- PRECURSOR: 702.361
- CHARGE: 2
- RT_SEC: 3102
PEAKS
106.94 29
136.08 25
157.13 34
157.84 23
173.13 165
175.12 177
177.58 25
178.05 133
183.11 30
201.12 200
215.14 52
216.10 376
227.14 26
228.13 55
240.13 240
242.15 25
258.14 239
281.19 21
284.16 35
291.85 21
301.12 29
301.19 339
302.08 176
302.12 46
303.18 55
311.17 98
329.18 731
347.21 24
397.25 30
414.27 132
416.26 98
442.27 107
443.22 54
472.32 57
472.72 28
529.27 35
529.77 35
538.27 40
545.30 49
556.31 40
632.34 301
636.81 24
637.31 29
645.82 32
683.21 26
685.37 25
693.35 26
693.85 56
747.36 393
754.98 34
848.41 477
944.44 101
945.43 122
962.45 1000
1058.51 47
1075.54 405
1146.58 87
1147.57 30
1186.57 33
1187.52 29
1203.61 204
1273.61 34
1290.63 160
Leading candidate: ISGALNTDSELQR
Confidence in the match: 0.99
Chemical formula: C57H98N18O23; Calculated monoisotopic mass: 1402.7052 Da; Matched intensity: 87%; Backbone bonds with an ion: 12 of 12; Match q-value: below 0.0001; Source protein: Chromosomal replication initiator protein DnaA (dnaA, A0A3Q8CAL0); Protein positions: 428-440; Organism: Liquorilactobacillus hordei; Precursor neutral mass: 1402.707 Da; Order not fixed by the main ion series: none
Peak annotations:
a2 173.13
y1 175.12
b2-H2O 183.11
b2 201.12
internal NT 216.10
internal LN 228.13
b3-H2O 240.13
internal LQ 242.15
b3 258.14
a4 301.19
y2 303.18
b4-H2O 311.17
b4 329.18
a5 414.27
y3 416.26
b5 442.27
y8-H2O++ 472.72
y9-H2O++ 529.27
y9-H2O++ isotope 529.77
y9++ 538.27
y4 545.30
b6 556.31
y5 632.34
y12-H2O++ 636.81
y12-NH3++ 637.31
y12++ 645.82
parent-H2O++ 693.35
parent-NH3++ 693.85
y6 747.36
y7 848.41
y8-H2O 944.44
y8-NH3 945.43
y8 962.45
y9-NH3 1058.51
y9 1075.54
y10 1146.58
y11-NH3 1186.57
y11 1203.61
y12-NH3 1273.61
y12 1290.63

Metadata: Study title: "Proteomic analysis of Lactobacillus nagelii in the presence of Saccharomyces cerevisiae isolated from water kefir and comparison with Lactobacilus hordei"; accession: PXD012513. Experimental condition: organism: Liquorilactobacillus hordei; strain: TMW 1.1822; material: whole culture cells; treatment: none (single culture); time: 10 hour; medium: water kefir medium. The digest was prepared with trypsin. Instrument = Q Exactive HF; fragmentation = HCD.